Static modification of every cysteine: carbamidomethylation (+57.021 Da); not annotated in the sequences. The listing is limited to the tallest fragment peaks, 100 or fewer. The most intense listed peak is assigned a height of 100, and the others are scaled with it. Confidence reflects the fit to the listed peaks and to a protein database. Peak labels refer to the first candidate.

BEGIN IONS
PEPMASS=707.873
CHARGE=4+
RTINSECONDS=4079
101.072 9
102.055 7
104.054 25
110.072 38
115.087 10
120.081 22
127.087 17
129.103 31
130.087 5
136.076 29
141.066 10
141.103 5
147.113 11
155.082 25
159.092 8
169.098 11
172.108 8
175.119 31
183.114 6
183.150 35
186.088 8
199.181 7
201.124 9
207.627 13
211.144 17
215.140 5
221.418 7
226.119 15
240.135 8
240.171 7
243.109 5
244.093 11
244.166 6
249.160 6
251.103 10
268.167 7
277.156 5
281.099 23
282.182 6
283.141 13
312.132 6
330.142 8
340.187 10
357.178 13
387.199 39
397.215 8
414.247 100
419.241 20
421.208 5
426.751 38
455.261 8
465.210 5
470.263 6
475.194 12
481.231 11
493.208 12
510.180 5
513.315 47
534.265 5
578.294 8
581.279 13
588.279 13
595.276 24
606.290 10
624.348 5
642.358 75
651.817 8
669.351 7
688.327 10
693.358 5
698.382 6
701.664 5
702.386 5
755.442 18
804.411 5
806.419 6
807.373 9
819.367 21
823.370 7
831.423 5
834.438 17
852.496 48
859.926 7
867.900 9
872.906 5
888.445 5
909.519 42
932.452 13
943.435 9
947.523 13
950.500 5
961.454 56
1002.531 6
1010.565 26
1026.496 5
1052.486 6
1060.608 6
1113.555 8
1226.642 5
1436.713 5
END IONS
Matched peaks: [(175.119, "y1 +R"), (414.247, "y4 +PAA"), (207.627, "y4²⁺"), (513.315, "y5 +V"), (642.358, "y6 +E"), (755.442, "y7 +I"), (852.496, "y8 +P"), (426.751, "y8²⁺"), (909.519, "y9 +G"), (455.261, "y9²⁺"), (1010.565, "y10 +T"), (186.088, "b3 +GGA"), (243.109, "b4 +G"), (330.142, "b5 +S"), (493.208, "b6 +Y"), (606.290, "b7 +I"), (1026.496, "b10 +YEK"), (1436.713, "b14"), (859.926, "b17²⁺ +GPQ"), (624.348, "y6-H2O"), (312.132, "b5-H2O"), (475.194, "b6-H2O"), (588.279, "b7-H2O"), (465.210, "a6"), (578.294, "a7"), (240.135, "PAA internal"), (268.167, "GPI internal"), (282.182, "PLA internal"), (283.141, "GPQ internal"), (340.187, "PIE internal"), (421.208, "YEK internal"), (101.072, "Imm-Q"), (102.055, "Imm-E"), (136.076, "Imm-Y")]
Possible sequences:
1. GGAGSYIYEKPLAEGPQVTGPIEVPAAR picked at isotope +1 (0.90)
Formula: C127H199N33O40; Bonds covered: 16 of 27; Source protein: Cysteine-rich protein 2 (CRIP2, P52943); Observed mass: 2827.463 Da (M+1 peak); Residues the ladder does not order: G1-A3, Y8-K10, P11-E14, G15-Q17, P25-A27

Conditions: Sample from Homo sapiens. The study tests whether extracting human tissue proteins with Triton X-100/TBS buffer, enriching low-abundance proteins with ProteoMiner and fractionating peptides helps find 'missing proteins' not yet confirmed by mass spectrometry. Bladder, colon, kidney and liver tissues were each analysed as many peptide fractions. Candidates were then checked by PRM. Conditions of this sample: material: bladder tissue; method: LC-MS/MS, Q Exactive HF. Fragmentation was done with HCD.